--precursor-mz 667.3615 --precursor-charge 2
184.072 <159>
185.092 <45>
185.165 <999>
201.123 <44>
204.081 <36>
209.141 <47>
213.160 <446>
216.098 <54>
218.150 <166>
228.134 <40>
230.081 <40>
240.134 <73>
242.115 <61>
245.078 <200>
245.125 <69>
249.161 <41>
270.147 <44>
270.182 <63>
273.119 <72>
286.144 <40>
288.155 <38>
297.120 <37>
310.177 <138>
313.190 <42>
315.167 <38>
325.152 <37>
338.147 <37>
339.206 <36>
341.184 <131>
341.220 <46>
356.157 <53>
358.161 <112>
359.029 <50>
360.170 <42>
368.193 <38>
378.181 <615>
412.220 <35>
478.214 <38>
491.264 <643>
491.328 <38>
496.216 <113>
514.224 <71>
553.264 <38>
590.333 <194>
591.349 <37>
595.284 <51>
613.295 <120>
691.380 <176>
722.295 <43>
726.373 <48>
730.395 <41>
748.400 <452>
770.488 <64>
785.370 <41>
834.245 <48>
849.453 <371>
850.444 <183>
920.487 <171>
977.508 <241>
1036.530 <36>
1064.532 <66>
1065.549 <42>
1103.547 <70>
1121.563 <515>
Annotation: a2 185.17, y4 491.26, y3 378.18, y12 1121.56, y7 748.40, b2 213.16, y8 849.45, y10 977.51, y5 590.33, y6 691.38, y9 920.49, y2 218.15, internal-GSGA 273.12, y12-H2O 1103.55, y11 1064.53, b3 270.18, internal-SGA 216.10, b9-H2O 726.37, y2-NH3 201.12, y3-H2O 360.17, y7-H2O 730.40, internal-LGSG 315.17, b4-H2O 339.21
Proposed peptides:
1) VLGSGATGTVLC(cam)AK, probability 99%
PTMs: carbamidomethylation on C12
Monoisotopic mass: 1332.7071 Da
Bonds covered: 11 of 13
Protein's organism: Leishmania mexicana
Measured neutral mass: 1332.708 Da

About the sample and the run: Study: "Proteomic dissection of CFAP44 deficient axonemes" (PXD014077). The specimen is from Leishmania mexicana MHOM/GT/2001/U1103. The sample: strain: MHOM/GT/2001/U1103 Cas9 T7; material: flagellar skeletons (axonemes) of promastigotes; genotype: parental (Cas9 T7); extract: detergent- and salt-insoluble flagellar skeleton fraction. Protease: trypsin. How were the spectra acquired? On Q Exactive, using HCD.